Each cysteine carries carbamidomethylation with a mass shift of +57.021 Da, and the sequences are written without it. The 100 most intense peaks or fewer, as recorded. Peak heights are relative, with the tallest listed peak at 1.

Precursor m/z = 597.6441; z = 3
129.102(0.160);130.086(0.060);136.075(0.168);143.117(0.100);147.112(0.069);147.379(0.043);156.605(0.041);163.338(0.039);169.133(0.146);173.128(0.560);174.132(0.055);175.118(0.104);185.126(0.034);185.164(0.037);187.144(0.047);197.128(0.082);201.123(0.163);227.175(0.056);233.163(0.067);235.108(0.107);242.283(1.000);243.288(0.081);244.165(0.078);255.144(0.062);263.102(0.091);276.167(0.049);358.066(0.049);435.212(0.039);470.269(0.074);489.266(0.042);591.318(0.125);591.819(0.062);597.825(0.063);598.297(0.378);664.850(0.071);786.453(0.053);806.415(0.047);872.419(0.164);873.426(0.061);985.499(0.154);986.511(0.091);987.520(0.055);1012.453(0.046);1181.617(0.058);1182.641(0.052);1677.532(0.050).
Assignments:
147.112,y1 +K
470.269,y4 +HSV
872.419,y8
985.499,y9 +L
1181.617,y11 +PV
591.318,y11 2+
664.850,y12 2+ +F
201.123,b2 +SL
806.415,b7
129.102,y1-H2O
130.086,y1-NH3
276.167,y5-H2O 2+
173.128,a2
174.132,a2 iso1
591.819,y11 2+ iso1
873.426,y8 iso1
Possible sequences:
1. SLFDFPVLGDMVHSVK (0.90)
Modified residues: none
Formula: C83H127N19O23S
Calculated monoisotopic mass: 1789.9073 Da
Share of listed intensity explained: 37%
Bonds covered: 7 of 15
From protein: Bacitracin synthetase 1 (BATR1942_19605, A0ABN3ZM13)
Residues: 1840-1855
Taxon: Bacillus atrophaeus
Precursor neutral mass: 1789.910 Da

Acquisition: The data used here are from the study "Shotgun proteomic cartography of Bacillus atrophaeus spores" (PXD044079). Sample source (organism): Bacillus atrophaeus ATCC 9372. The sample: strain: ATCC 9372; material: spores; extract: SDS-PAGE single band, trypsin digest. The digesting enzyme was trypsin. MS/MS acquired on Q Exactive HF.